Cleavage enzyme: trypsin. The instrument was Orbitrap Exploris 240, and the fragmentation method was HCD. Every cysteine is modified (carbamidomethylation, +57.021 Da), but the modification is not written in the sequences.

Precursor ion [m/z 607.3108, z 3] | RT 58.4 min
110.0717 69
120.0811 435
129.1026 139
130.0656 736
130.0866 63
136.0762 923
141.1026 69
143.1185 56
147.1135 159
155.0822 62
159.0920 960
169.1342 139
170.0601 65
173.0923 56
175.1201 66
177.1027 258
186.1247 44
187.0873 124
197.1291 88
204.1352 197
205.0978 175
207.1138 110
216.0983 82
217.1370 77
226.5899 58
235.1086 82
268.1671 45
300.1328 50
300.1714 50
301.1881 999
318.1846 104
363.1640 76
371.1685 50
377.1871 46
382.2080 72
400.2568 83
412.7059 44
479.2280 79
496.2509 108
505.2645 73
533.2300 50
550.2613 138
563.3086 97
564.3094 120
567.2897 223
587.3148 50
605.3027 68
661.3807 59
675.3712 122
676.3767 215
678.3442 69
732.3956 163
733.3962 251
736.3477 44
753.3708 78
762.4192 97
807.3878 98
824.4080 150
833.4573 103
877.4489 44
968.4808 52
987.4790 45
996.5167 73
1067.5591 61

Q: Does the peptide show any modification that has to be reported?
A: No, none.

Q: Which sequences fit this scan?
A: PVANNAWAYATNFVPGK
Reliability: confident, 99%

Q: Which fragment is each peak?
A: y3 301.1881, imm W 159.0920, imm Y 136.0762, imm F 120.0811, b6 567.2897, y2 204.1352, y1 147.1135, b8 824.4080, y1-H2O 129.1026, a2 169.1342, b6-NH3 550.2613, internal AY-CO 207.1138, b5 496.2509, y8 833.4573, b8-NH3 807.3878, y7 762.4192, b2 197.1291, y4 400.2568, internal TN 216.0983, internal AY 235.1086, b5-NH3 479.2280, b7 753.3708, y9 996.5167, b4 382.2080, y1-NH3 130.0866, internal PG 155.0822, y10 1067.5591, internal AT 173.0923, internal ANN 300.1328, internal ANNA 371.1685, b9 987.4790, b3 268.1671, y2-H2O 186.1247, b7-NH3 736.3477